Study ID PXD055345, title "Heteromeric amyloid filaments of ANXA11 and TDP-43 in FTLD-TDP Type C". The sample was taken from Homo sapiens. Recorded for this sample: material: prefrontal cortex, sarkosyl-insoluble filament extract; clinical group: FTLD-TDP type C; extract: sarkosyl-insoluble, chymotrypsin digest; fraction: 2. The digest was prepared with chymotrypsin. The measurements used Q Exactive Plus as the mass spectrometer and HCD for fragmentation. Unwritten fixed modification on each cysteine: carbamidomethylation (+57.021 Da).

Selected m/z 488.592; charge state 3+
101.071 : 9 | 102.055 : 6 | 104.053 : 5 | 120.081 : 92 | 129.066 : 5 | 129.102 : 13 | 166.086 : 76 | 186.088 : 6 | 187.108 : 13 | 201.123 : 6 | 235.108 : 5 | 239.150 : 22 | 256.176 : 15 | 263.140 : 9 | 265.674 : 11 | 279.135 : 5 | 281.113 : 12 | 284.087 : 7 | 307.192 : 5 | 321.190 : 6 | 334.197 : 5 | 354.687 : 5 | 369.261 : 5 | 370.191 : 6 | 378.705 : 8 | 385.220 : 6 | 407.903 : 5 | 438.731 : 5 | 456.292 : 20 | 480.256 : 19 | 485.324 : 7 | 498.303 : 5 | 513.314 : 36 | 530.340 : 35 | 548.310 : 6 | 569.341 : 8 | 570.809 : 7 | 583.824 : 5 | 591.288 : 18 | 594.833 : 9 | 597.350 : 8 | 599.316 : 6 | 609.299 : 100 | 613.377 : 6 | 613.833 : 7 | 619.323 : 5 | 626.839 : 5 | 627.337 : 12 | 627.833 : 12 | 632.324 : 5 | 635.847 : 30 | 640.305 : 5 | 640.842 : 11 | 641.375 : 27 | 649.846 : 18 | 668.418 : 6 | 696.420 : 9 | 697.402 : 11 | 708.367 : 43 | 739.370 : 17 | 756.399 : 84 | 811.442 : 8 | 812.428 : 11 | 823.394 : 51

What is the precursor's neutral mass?
The expression (m/z − 1.00728) × 3 evaluates to 1462.754 Da.

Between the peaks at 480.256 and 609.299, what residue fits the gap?
The residue matching the gap of 129.043 is glutamate (E), residue mass 129.043.

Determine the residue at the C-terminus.
Residue: phenylalanine (F).

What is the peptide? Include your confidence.
  VRLSGQDVERGTF | secure

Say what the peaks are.
y1 166.086; y4 480.256; y5 609.299; y6 708.367; y6(2+) 354.687; y7 823.394; b2 256.176; b3 369.261; b4 456.292; b5 513.314; b6 641.375; b6(2+) 321.190; b7 756.399; b7(2+) 378.705; b10(2+) 570.809; b11(2+) 599.316; b12(2+) 649.846; y5-H2O 591.288; b2-NH3 239.150; b2-NH3(2+) 120.081; b7-NH3 739.370; b7-NH3(2+) 370.191; b12-H2O(2+) 640.842; a6 613.377; GQ internal 186.088; LS internal 201.123; VER internal 385.220; immonium Q 101.071; immonium E 102.055

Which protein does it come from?
2-oxoglutarate dehydrogenase-like, mitochondrial (OGDHL, Q9ULD0), residues 658 to 670.

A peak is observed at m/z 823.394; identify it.
The peak at m/z 823.394 comes from y7, that is, the last 7 residues (DVERGTF), charge 1+.